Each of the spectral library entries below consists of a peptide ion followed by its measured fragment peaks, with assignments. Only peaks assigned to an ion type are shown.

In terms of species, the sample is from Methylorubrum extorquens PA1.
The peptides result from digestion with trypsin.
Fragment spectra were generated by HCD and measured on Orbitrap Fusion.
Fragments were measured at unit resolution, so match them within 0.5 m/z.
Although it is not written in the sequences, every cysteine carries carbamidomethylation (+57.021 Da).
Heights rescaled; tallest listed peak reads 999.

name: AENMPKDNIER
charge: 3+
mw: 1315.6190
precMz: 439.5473
173.0   612 a2+
175.1   233 y1+
201.1   248 b2+
304.1   91 y2+
315.1   125 b3+
387.8   253 y6++
427.5   95 y7-H2O++
436.3   999 y7++
501.9   162 y8++
531.3   166 y4+
532.2   41 y4+ 13C
559.0   341 y9++
646.4   421 y5+
647.3   130 y5+ 13C
774.5   182 y6+
775.5   73 y6+ 13C
871.6   616 y7+
872.5   266 y7+ 13C
Probability correct: 99%